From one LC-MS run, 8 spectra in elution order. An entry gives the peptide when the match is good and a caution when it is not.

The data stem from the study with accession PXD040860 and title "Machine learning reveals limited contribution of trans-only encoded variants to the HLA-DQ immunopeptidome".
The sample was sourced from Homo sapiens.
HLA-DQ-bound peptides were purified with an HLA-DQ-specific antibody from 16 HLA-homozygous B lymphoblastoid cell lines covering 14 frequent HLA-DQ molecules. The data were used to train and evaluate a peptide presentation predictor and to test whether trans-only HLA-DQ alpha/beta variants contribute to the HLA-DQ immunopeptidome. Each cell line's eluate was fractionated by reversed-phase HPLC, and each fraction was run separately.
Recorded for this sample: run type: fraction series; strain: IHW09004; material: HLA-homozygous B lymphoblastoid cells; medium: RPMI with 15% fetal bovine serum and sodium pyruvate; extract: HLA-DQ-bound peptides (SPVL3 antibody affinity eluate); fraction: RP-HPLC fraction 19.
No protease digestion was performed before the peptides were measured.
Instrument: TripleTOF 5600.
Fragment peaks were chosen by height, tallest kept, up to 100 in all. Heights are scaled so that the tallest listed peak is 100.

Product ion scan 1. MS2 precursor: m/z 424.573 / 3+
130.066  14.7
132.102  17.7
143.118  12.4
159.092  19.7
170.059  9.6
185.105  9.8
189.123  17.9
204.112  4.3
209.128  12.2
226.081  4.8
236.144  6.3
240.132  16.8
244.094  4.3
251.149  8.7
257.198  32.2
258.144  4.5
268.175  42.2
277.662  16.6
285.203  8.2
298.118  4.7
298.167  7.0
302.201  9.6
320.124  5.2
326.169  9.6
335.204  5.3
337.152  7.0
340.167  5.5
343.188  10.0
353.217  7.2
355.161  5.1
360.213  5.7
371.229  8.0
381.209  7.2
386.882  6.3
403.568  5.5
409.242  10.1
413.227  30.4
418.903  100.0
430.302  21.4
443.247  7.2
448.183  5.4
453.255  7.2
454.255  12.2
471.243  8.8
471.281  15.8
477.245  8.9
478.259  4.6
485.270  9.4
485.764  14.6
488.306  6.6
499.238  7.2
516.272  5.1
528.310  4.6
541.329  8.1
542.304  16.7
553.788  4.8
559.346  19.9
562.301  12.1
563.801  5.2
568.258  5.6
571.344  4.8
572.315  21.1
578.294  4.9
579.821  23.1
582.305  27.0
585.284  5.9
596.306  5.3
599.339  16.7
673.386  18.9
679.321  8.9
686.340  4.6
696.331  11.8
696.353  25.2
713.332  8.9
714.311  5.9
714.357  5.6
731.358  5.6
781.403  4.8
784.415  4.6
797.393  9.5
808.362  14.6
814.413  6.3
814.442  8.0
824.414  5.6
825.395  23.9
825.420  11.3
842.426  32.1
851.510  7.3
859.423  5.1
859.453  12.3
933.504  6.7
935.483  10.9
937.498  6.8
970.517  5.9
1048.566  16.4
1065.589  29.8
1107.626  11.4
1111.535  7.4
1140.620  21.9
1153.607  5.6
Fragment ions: 418.903 [prec-NH3³⁺]; 268.175 [b(2)-NH3]; 842.426 [b(6)]; 1065.589 [b(8)-H2O]; 696.353 [b(5)-NH3]; 825.395 [b(6)-NH3]; 1140.620 [b(9)]; 430.302 [y(4)]; 572.315 [y(9)²⁺]; 559.346 [y(5)]; 159.092 [immonium W]; 673.386 [y(6)]; 189.123 [y(2)]; 132.102 [y(1)]; 240.132 [internal EK-H2O]; 542.304 [b(8)²⁺]; 599.339 [b(4)]; 471.281 [b(3)]; 485.764 [b(7)²⁺]; 454.255 [b(3)-NH3]; 562.301 [b(9)-NH3²⁺]; 343.188 [internal RW]; 485.270 [internal NEKL]; 477.245 [b(7)-NH3²⁺]; 471.243 [internal RWQ]; 285.203 [b(2)]; 541.329 [y(5)-H2O]; 371.229 [internal EKL]; 353.217 [internal EKL-H2O]; 236.144 [b(3)²⁺]; 585.284 [internal RWQN]; 970.517 [b(7)]; 824.414 [b(6)-H2O]; 563.801 [y(9)-NH3²⁺]; 571.344 [a(4)]; 226.081 [internal NE-H2O]; 784.415 [y(7)-NH3]; 258.144 [internal EK]; 244.094 [internal NE]
Proposed peptide: KRWQNEKLGL [confident]
Theoretical neutral mass: 1270.7146 Da; Cleavages seen: 9 of 9

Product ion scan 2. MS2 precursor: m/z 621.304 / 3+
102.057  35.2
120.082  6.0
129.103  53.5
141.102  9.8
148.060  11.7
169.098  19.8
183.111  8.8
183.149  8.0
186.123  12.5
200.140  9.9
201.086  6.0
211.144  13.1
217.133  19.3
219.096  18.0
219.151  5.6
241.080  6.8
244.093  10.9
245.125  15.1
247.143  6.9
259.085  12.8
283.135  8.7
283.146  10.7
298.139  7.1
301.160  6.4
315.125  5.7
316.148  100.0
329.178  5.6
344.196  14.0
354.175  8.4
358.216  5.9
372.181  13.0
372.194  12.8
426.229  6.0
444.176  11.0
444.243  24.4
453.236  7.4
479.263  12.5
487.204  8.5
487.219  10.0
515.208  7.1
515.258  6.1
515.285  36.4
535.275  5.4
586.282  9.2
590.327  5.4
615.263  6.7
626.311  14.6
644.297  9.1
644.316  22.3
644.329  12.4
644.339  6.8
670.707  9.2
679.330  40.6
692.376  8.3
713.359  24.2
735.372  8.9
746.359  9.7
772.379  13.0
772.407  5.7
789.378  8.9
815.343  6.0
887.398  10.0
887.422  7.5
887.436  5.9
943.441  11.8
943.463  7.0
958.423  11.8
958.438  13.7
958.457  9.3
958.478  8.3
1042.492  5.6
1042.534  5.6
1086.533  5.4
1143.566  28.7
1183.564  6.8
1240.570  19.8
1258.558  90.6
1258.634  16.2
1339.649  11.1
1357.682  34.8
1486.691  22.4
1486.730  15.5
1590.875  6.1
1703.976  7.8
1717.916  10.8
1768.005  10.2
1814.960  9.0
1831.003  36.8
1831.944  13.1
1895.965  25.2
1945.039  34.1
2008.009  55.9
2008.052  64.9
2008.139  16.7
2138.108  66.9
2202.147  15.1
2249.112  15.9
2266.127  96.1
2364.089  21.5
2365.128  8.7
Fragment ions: no ion series assigned
Proposed peptide: not identified

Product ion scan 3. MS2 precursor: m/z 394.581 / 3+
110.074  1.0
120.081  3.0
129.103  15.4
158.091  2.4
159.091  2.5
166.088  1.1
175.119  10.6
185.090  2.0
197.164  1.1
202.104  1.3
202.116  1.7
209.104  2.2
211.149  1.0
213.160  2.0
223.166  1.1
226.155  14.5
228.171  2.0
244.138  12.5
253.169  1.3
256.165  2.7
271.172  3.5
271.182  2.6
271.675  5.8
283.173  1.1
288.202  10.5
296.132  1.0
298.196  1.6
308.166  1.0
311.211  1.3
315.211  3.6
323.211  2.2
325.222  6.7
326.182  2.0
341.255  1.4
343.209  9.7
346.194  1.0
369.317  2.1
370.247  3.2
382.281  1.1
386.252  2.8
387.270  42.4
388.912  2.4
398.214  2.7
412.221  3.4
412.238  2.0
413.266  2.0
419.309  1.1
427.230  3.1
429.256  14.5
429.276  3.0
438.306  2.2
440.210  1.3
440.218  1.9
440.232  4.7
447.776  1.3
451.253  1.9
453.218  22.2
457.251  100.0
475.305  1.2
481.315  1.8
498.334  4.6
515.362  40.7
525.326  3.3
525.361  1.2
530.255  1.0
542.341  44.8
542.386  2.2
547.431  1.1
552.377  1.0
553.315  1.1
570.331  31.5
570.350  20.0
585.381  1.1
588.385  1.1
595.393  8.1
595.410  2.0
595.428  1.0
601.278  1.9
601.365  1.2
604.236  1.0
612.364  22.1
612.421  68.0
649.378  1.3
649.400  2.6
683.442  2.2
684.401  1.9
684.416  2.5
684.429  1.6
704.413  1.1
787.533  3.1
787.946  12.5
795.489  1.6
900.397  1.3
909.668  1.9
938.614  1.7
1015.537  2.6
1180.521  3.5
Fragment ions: 457.251 [b(4)]; 612.421 [y(5)]; 542.341 [a(5)]; 387.270 [y(3)]; 515.362 [y(4)]; 570.331 [b(5)]; 226.155 [internal PK]; 429.256 [a(4)]; 244.138 [b(2)]; 175.119 [y(1)]; 288.202 [y(2)]; 343.209 [b(3)]; 595.393 [y(5)-NH3]; 325.222 [internal PKV]; 440.232 [b(4)-NH3]; 498.334 [y(4)-NH3]; 315.211 [a(3)]; 271.172 [y(2)-NH3]; 370.247 [y(3)-NH3]; 388.912 [prec-NH3³⁺]; 158.091 [y(1)-NH3]; 438.306 [internal IPKV]; 213.160 [internal VL]; 228.171 [internal KV]; 326.182 [b(3)-NH3]; 938.614 [y(8)]; 795.489 [b(7)]; 298.196 [y(5)-NH3²⁺]; 341.255 [internal KVL]; 447.776 [b(8)²⁺]; 649.378 [b(6)-H2O]; 553.315 [b(5)-NH3]
Proposed peptide: SRVNIPKVLR [confident]
Theoretical neutral mass: 1180.7404 Da; Cleavages seen: 8 of 9

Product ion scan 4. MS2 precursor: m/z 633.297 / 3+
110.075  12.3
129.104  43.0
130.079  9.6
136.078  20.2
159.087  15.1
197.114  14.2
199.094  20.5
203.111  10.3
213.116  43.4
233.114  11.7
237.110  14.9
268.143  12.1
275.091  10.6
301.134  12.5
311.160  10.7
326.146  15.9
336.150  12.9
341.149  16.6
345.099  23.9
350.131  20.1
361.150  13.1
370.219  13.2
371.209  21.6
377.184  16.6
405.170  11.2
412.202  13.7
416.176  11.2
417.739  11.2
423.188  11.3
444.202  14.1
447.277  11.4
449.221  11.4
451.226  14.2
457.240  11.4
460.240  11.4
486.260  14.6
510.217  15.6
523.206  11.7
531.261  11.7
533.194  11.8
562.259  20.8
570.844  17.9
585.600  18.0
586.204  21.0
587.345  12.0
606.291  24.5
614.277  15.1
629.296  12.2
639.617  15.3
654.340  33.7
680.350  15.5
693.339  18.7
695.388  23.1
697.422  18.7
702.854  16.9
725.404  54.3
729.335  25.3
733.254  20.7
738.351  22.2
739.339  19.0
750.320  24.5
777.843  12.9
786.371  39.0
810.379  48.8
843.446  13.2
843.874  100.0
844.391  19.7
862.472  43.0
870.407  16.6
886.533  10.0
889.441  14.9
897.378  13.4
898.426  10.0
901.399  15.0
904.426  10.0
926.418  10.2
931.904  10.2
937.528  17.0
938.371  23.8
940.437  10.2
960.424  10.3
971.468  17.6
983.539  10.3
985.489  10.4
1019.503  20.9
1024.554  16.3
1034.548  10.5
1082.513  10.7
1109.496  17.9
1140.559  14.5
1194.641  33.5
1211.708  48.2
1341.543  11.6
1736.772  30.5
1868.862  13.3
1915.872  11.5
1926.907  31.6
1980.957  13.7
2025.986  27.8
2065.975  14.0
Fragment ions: 810.379 [b(17)²⁺]; 738.351 [b(15)²⁺]; 510.217 [y(6)]; 336.150 [y(4)]; 777.843 [y(17)²⁺]; 460.240 [b(9)²⁺]; 423.188 [y(5)]; 405.170 [y(5)-H2O]
Proposed peptide: KSKSSSNVTSTSGHSSGSSS-(amid) [fairly confident]
Theoretical neutral mass: 1896.8773 Da; Cleavages seen: 6 of 19

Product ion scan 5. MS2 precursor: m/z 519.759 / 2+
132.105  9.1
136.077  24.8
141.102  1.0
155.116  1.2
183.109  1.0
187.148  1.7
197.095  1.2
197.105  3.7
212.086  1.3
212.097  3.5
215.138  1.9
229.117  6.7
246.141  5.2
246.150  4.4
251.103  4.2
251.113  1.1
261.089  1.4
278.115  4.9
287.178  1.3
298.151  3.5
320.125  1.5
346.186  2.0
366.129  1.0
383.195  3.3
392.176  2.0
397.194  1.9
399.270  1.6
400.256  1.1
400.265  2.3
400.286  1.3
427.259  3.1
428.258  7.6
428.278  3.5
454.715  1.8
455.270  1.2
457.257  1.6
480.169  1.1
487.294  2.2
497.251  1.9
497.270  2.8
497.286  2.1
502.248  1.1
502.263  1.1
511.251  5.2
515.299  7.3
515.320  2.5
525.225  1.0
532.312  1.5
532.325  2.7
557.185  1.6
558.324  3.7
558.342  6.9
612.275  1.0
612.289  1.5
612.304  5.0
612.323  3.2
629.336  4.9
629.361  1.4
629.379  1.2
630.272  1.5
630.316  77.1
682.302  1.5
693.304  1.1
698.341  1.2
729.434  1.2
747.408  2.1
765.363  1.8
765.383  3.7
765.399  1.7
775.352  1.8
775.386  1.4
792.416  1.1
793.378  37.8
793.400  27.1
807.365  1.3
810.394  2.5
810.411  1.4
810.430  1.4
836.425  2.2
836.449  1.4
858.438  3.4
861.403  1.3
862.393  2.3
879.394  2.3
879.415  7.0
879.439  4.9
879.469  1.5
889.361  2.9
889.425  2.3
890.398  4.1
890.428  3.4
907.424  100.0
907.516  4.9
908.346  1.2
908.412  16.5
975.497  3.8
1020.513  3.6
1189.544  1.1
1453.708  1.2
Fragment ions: 907.424 [b(8)]; 630.316 [b(6)]; 793.378 [b(7)]; 136.077 [immonium Y]; 428.258 [b(4)]; 515.299 [b(5)]; 229.117 [y(2)-NH3]; 246.141 [y(2)]; 511.251 [prec-NH3²⁺]; 612.304 [b(6)-H2O]; 890.398 [b(8)-NH3]; 765.383 [a(7)]; 197.105 [b(2)-NH3]; 298.151 [b(3)-NH3]; 889.425 [b(8)-H2O]; 400.265 [a(4)]; 487.294 [a(5)]; 497.286 [b(5)-H2O]; 392.176 [y(3)-NH3]; 215.138 [internal TL]; 397.194 [b(7)²⁺]; 287.178 [a(3)]; 480.169 [internal SDYN]; 366.129 [internal SDY]
Proposed peptide: GRTLSDYNI [fairly confident]
Theoretical neutral mass: 1037.5142 Da; Cleavages seen: 5 of 8

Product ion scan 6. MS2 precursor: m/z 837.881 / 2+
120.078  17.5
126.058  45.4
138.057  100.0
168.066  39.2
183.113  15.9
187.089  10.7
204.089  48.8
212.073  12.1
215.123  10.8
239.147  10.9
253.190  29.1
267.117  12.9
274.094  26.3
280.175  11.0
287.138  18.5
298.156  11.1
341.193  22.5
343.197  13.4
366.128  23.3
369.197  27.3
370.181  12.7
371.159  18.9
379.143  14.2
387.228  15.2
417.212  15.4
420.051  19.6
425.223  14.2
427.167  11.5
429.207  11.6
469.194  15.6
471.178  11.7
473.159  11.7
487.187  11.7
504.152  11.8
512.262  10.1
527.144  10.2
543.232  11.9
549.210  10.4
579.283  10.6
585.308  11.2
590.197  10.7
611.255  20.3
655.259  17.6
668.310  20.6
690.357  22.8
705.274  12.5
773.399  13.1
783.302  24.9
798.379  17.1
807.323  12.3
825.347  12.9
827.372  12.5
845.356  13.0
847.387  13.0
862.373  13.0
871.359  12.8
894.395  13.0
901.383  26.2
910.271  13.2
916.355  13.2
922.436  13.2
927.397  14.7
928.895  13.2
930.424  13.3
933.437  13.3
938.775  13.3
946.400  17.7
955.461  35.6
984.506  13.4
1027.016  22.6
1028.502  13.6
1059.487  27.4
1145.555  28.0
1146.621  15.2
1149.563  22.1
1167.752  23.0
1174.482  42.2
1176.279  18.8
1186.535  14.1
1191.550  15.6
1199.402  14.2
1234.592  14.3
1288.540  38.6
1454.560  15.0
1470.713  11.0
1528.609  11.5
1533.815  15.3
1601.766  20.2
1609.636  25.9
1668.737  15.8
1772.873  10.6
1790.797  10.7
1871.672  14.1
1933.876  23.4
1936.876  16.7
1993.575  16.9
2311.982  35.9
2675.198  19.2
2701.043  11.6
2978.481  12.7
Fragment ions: 1288.540 [b(11)]; 1059.487 [b(9)]; 668.310 [b(6)]; 946.400 [b(8)]; 387.228 [y(4)]; 425.223 [b(4)]; 298.156 [a(3)]
Proposed peptide: TSHVENDYIDNPSLA [fairly confident]
Theoretical neutral mass: 1673.7533 Da; Cleavages seen: 5 of 14

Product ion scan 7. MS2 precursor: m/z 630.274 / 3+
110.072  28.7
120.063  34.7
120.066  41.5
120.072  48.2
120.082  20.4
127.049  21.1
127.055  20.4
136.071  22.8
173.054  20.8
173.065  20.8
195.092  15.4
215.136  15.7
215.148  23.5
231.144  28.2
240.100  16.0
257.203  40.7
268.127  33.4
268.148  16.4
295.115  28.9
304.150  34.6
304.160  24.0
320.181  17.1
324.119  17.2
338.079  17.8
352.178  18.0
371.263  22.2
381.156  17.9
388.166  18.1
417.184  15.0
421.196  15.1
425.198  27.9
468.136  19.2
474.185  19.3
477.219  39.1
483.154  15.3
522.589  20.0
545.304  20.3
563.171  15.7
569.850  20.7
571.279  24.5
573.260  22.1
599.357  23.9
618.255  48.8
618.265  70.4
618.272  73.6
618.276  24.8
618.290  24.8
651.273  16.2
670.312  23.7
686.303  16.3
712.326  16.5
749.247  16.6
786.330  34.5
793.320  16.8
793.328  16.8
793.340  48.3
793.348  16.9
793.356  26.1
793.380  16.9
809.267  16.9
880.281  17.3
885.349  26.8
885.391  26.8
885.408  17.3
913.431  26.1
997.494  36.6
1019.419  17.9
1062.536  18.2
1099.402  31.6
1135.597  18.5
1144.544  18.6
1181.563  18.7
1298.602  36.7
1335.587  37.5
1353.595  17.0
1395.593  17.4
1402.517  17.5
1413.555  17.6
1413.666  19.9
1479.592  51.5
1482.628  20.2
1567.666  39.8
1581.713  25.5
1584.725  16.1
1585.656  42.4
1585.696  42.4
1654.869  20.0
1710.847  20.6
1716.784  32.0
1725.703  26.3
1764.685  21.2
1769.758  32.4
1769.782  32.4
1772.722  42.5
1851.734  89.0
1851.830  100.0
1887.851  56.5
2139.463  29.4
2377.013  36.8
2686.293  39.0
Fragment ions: 793.340 [b(14)²⁺]; 1585.696 [b(14)]; 120.066 [y(1)]; 1567.666 [b(14)-H2O]; 304.150 [y(3)]; 1769.758 [b(16)]; 1716.784 [y(15)]; 110.072 [immonium H]; 885.391 [b(16)²⁺]; 173.054 [b(2)]; 1181.563 [y(11)-H2O]; 1062.536 [y(10)]; 1353.595 [b(12)-H2O]; 686.303 [b(12)²⁺]; 1584.725 [y(14)-NH3]
Proposed peptide: GDDDWTHLSSKEVDPST [tentative]

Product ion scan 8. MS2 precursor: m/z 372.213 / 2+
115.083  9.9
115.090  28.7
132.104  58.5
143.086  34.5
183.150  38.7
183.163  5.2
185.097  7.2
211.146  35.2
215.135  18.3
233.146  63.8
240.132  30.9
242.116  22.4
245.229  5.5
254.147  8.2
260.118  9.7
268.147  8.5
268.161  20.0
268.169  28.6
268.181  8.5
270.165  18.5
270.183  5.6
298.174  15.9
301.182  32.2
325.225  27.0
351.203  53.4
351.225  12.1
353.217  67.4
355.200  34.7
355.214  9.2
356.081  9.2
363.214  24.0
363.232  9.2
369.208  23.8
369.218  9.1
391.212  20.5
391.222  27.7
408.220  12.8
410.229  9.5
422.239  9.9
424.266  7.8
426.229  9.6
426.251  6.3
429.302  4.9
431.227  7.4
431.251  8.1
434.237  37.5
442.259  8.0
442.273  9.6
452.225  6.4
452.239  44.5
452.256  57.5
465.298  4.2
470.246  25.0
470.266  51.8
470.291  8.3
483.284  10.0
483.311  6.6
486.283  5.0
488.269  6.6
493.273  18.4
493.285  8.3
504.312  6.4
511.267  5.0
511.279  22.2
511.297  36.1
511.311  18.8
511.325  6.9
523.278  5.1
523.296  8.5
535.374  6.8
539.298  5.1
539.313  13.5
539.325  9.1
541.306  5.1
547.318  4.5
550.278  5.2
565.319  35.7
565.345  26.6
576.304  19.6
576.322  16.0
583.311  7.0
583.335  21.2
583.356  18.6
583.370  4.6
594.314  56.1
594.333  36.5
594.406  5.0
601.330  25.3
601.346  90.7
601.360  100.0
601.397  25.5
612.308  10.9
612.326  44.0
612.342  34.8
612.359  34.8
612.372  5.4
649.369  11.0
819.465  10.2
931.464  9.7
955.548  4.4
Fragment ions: 601.360 [y(6)]; 353.217 [b(4)]; 233.146 [y(2)]; 132.104 [y(1)]; 470.266 [internal PLGTT]; 594.333 [b(7)-H2O]; 612.342 [b(7)]; 240.132 [b(3)]; 268.169 [internal PLG]; 391.222 [y(4)]; 325.225 [a(4)]; 363.214 [prec-H2O²⁺]; 511.279 [b(6)]; 583.335 [y(6)-H2O]; 493.273 [b(6)-H2O]; 215.135 [y(2)-H2O]; 369.218 [internal PLGT]; 504.312 [y(5)]; 486.283 [y(5)-H2O]
Proposed peptide: AAPLGTTL [leaning]